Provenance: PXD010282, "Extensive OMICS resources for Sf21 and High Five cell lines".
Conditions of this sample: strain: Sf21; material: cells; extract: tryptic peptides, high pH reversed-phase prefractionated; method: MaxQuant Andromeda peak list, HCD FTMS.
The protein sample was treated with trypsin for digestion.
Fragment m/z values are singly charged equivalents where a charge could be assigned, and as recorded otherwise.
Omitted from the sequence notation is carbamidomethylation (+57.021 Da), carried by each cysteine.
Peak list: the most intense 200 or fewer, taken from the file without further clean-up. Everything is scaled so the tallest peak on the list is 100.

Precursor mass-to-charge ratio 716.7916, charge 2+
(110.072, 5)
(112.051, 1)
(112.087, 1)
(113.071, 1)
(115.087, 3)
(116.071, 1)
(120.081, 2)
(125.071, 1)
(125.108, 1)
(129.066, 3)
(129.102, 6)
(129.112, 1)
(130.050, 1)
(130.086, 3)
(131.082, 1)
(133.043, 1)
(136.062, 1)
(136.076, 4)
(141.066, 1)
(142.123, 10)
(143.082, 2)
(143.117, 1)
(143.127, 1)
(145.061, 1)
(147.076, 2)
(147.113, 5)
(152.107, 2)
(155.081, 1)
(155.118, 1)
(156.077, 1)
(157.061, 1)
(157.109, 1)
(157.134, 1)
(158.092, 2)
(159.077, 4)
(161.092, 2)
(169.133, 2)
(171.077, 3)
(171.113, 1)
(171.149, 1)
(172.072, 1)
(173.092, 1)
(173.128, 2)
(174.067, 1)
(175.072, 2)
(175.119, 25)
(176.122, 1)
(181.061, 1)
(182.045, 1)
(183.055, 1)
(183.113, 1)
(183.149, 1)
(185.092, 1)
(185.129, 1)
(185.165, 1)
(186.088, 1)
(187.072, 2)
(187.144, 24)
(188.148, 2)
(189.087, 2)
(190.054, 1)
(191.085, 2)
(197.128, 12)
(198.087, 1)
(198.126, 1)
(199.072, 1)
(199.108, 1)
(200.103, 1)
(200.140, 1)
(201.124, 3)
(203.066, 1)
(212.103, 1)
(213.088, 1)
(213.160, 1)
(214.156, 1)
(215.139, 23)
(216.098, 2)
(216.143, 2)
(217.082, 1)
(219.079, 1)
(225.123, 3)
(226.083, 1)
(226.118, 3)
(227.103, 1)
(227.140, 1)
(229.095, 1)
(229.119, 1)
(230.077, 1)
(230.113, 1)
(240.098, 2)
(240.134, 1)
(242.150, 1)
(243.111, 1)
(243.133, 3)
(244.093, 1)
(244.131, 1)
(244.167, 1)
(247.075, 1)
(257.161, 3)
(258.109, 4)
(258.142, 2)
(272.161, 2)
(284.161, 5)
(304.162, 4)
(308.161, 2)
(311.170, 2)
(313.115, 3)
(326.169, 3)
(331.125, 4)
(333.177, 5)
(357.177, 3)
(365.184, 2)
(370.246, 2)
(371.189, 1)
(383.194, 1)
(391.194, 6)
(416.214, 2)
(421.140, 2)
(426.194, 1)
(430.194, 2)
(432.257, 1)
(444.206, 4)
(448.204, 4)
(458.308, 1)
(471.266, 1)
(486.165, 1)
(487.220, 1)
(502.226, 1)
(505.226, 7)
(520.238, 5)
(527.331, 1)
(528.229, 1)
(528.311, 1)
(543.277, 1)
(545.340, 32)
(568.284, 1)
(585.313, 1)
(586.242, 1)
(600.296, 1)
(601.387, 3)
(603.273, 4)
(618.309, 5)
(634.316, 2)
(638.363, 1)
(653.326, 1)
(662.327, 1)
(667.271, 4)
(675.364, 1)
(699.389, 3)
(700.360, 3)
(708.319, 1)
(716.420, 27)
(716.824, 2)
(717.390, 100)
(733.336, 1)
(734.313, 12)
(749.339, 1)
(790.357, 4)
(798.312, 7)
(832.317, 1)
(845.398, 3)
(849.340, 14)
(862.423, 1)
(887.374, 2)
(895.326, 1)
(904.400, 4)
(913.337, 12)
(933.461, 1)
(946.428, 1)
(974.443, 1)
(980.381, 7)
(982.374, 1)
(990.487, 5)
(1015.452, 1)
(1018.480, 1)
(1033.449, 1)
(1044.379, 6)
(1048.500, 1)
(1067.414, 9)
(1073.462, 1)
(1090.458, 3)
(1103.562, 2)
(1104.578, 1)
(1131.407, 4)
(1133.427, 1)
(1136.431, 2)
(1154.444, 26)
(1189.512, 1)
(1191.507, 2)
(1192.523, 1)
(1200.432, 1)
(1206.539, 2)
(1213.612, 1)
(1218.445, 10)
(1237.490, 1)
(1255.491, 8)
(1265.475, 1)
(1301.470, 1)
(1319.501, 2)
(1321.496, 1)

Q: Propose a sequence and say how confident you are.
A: ITSSMDMM[+15.9949]ESER
Estimated confidence: very high, 98%
Alternative assignments: -

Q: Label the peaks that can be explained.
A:
* 1154.444 = y10-CH4SO
* 175.119 = y1
* 187.144 = a2
* 215.139 = b2
* 849.340 = y7-CH4SO
* 197.128 = b2-H2O
* 734.313 = y6-CH4SO
* 1218.445 = y10
* 1067.414 = y9-CH4SO
* 1255.491 = y11-CH4SO
* 980.381 = y8-CH4SO
* 798.312 = y6
* 391.194 = y3
* 1044.379 = y8
* 284.161 = b3-H2O
* 520.238 = b5
* 667.271 = y5
* 304.162 = y2
* 1131.407 = y9
* 603.273 = y5-CH4SO
* 216.143 = b2 M+1
* 1319.501 = y11
* 158.092 = y1-NH3
* 188.148 = a2 M+1
* 421.140 = int. SSMD
* 371.189 = b4-H2O
* 112.087 = imm(R-NH3)
* 157.109 = y1-H2O
* 176.122 = y1 M+1
* 502.226 = y4-H2O
* 1200.432 = y10-H2O
* 129.112 = imm(R)
* 1301.470 = y11-H2O

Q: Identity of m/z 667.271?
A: Assignment for m/z 667.271: y5, i.e. the last 5 residues (MESER), charge 1+.

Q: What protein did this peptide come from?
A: Coiled-coil domain-containing protein 22 homolog (LOC118263310, A0A2H1VLL3, Spodoptera frugiperda), residues 321 to 332.

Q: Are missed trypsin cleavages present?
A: No missed sites.